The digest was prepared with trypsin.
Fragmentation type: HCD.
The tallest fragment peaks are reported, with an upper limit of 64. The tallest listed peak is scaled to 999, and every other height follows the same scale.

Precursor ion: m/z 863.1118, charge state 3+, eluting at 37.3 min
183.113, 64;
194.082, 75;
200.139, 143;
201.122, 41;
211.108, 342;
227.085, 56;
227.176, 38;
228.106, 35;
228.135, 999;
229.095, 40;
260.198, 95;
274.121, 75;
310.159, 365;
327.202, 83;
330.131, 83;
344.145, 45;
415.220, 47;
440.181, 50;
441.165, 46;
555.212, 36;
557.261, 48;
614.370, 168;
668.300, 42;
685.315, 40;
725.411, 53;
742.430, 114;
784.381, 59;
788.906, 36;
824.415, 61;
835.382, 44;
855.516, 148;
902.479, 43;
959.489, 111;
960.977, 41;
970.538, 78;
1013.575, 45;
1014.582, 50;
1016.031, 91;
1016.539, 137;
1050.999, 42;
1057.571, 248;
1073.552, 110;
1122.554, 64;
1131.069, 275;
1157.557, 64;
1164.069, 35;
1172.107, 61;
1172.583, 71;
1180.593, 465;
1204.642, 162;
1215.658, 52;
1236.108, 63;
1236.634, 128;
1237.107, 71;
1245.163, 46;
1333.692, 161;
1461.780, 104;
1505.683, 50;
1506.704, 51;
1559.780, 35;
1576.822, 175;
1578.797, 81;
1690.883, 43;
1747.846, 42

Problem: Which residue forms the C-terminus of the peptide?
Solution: Lysine [K].

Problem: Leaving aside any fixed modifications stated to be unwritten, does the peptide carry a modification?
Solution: Reportable modification: yes; biotinylation on K18.

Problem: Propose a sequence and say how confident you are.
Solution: VQVDDINNIDKEFSDLQK(bio)LK
Estimated confidence: 90%
Other possibilities: n/a

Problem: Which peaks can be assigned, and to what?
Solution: {"260.198": "y2", "614.370": "y3", "742.430": "y4", "855.516": "y5", "970.538": "y6", "1057.571": "y7", "1204.642": "y8", "1333.692": "y9", "1461.780": "y10", "1576.822": "y11", "788.906": "y11(2+)", "902.479": "y13(2+)", "959.489": "y14(2+)", "1016.031": "y15(2+)", "1073.552": "y16(2+)", "1131.069": "y17(2+)", "1180.593": "y18(2+)", "228.135": "b2", "327.202": "b3", "557.261": "b5", "784.381": "b7", "725.411": "y4-NH3", "1559.780": "y11-NH3", "1122.554": "y17-NH3(2+)", "1236.108": "y19-NH3(2+)", "211.108": "b2-NH3", "1236.634": "b11-H2O", "200.139": "a2", "229.095": "NN internal", "330.131": "VDD internal", "344.145": "DDI internal", "1016.539": "y15(2+)+i"}

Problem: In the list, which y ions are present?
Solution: y2, y3, y4, y5, y6, y7, y8, y9, y10, y11, y13, y14, y15, y16, y17 and y18.

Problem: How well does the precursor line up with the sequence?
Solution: +5.3 ppm, based on a calculated m/z of 863.1073.